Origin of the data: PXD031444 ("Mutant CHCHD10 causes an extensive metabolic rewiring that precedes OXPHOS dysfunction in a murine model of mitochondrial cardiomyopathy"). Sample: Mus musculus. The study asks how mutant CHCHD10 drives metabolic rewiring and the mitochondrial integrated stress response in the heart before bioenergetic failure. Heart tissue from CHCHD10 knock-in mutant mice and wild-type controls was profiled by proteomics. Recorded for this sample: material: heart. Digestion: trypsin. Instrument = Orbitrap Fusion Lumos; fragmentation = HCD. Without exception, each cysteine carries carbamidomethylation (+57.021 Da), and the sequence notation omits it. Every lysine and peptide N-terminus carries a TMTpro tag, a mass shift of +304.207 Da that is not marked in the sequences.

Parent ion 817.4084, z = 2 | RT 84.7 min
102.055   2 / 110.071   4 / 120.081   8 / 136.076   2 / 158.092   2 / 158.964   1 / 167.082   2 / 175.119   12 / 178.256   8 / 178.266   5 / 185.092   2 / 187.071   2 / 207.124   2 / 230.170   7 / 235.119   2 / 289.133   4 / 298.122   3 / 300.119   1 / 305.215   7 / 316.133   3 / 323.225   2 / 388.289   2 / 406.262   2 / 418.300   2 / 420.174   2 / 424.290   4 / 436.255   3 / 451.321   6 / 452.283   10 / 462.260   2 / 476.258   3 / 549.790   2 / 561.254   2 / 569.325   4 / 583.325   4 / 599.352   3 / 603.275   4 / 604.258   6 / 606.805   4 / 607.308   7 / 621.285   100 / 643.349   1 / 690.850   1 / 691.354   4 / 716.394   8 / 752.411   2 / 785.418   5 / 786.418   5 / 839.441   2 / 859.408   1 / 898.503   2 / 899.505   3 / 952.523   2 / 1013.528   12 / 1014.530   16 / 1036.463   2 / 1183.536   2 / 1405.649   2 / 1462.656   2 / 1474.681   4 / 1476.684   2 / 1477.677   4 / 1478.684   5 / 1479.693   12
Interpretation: FFGEIDPSMMR
Confidence: 0.99
PTMs: only the fixed ones | Chemical formula: C67[13C]7H113N15[15N]2O20S2 | Calculated monoisotopic mass: 1632.7965 Da | Share of listed intensity explained: 57% | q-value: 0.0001 | Source protein: Voltage-dependent calcium channel subunit alpha-2/delta-1 (Cacna2d1, O08532) | Organism: Mus musculus | Measured neutral mass: 1632.802 Da | Residues the ladder does not order: G3-E4, P7-M10
Explained peaks:
ion	m/z
imm(E)	102.055
imm(F)	120.081
y1-NH3	158.092
internal PS-H2O	167.082
y1	175.119
internal PS	185.092
internal GE	187.071
y2-NH3	289.133
internal PSM-H2O	298.122
internal DPS	300.119
tag ion	305.215
internal PSM	316.133
y3-NH3	420.174
a1	424.290
b1	452.283
b2	599.352
y5-H2O	603.275
y5-NH3	604.258
y5	621.285
b4	785.418
b4 M+1	786.418
b5	898.503
b6	1013.528